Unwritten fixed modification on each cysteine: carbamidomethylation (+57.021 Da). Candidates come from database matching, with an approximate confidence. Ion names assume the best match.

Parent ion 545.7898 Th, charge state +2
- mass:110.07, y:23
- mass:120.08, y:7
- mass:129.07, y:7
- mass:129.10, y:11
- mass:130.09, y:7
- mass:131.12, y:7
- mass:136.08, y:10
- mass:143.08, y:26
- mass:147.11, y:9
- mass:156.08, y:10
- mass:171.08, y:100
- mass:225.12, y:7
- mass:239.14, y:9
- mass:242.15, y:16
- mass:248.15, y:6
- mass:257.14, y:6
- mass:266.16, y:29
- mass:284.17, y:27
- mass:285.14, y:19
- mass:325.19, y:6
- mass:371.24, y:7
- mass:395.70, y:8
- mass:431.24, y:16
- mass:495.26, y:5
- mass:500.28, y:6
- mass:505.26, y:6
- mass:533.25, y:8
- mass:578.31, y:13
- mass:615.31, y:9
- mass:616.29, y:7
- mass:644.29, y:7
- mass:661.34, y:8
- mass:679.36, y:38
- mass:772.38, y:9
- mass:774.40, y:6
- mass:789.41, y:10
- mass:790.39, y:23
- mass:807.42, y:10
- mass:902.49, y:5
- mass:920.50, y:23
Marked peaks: 147.11 -> y1; 284.17 -> y2; 431.24 -> y3; 578.31 -> y4; 679.36 -> y5; 920.50 -> y7; 171.08 -> b1; 129.10 -> y1-H2O; 130.09 -> y1-NH3; 266.16 -> y2-H2O; 790.39 -> y6-NH3; 395.70 -> y6-NH3++; 902.49 -> y7-H2O; 495.26 -> b4-H2O; 143.08 -> a1; 242.15 -> LQ internal; 257.14 -> FH-CO internal; 285.14 -> FH internal; 533.25 -> TFFH internal; 110.07 -> immonium H; 120.08 -> immonium F
Best match: (ac)-QLQTFFHK
Reliability: 0.50
Close rivals: (ac)-QIQTFFHK - 0.50

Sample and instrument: Material from Homo sapiens was analysed. Proteolysis was carried out with trypsin. Note that fragmentation was by HCD.